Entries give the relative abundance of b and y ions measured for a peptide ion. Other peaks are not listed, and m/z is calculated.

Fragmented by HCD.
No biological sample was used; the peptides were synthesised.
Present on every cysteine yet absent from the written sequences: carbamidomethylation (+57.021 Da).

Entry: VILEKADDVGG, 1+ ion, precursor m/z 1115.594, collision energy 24
213.160 24 b2
326.244 49 b3
455.286 131 b4
583.381 105 b5
654.419 228 b6
661.315 169 y7
769.445 244 b7
790.358 85 y8
884.472 441 b8
903.442 136 y9
983.541 999 b9
1040.562 154 b10

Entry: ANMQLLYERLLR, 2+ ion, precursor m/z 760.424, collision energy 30
175.119 999 y1
186.087 493 b2
288.203 60 y2
317.128 216 b3
401.287 152 y3
445.186 267 b4
557.388 300 y4
558.270 199 b5
602.364 85 y9++
667.884 229 y10++
671.354 73 b6
724.906 87 y11++
962.578 181 y7
1119.562 70 b9
1232.646 78 b10
1345.730 518 b11

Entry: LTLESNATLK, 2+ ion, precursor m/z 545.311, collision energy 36
147.113 152 y1
215.139 866 b2
260.197 166 y2
328.223 7 b3
361.245 294 y3
432.282 157 y4
438.245 21 y8++
457.266 16 b4
546.325 133 y5
633.357 875 y6
658.341 9 b6
729.378 34 b7
762.399 999 y7
830.425 7 b8
875.483 961 y8
976.531 392 y9

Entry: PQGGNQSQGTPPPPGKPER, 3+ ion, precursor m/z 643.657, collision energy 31
175.119 17 y1
226.119 58 b2
283.140 7 b3
340.162 9 b4
342.195 27 y6++
390.722 210 y7++
401.214 23 y3
439.248 247 y8++
454.204 32 b5
487.775 999 y9++
538.298 7 y10++
582.263 73 b6
586.331 11 y5
669.295 31 b7
683.383 115 y6
780.436 227 y7
797.354 38 b8
852.427 56 y17++
854.375 38 b9
877.489 256 y8
916.456 20 y18++
955.423 119 b10
974.542 290 y9
1132.611 26 y11

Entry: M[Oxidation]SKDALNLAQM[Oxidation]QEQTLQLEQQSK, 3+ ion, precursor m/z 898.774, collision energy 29
147.113 171 y1
234.145 362 y2
235.075 111 b2
362.203 362 y3
388.684 187 b7++
445.226 282 b8++
478.197 178 b4
480.745 181 b9++
490.262 571 y4
544.774 81 b10++
549.234 152 b5
618.292 113 b11++
619.305 999 y5
662.318 297 b6
682.321 108 b12++
732.389 915 y6
746.842 172 b13++
776.361 565 b7
803.891 82 y13++
860.447 796 y7
889.445 485 b8
917.937 82 b16++
960.482 460 b9
973.531 594 y8
1074.579 783 y9
1088.541 337 b10
1202.638 486 y10
1235.576 119 b11
1331.680 373 y11
1459.739 212 y12

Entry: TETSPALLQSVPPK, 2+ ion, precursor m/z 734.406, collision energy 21
147.113 99 y1
231.098 454 b2
332.145 121 b3
341.218 999 y3
419.177 136 b4
525.321 139 y10++
568.837 105 y11++
619.361 123 y12++
655.377 68 y6
700.351 81 b7
768.461 173 y7
941.494 68 b9
1049.635 629 y10
1127.594 224 b11
1136.667 203 y11
1237.715 366 y12

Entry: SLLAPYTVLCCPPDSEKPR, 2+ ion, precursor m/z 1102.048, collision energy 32
201.123 676 b2
272.172 251 y2
314.207 612 b3
616.341 249 y5
779.871 192 y13++
909.929 717 y15++
925.474 999 y8
1085.504 563 y9
1245.535 857 y10
1358.619 523 y11
1818.851 773 y15

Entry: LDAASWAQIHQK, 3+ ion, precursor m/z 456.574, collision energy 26
147.113 361 y1
229.118 551 b2
275.171 130 y2
300.155 122 b3
371.193 77 b4
412.230 231 y3
455.748 167 y7++
499.264 611 y8++
525.314 85 y4
534.783 479 y9++
547.275 197 b10++
570.301 999 y10++
627.815 952 y11++
724.410 420 y6
910.489 127 y7
997.521 96 y8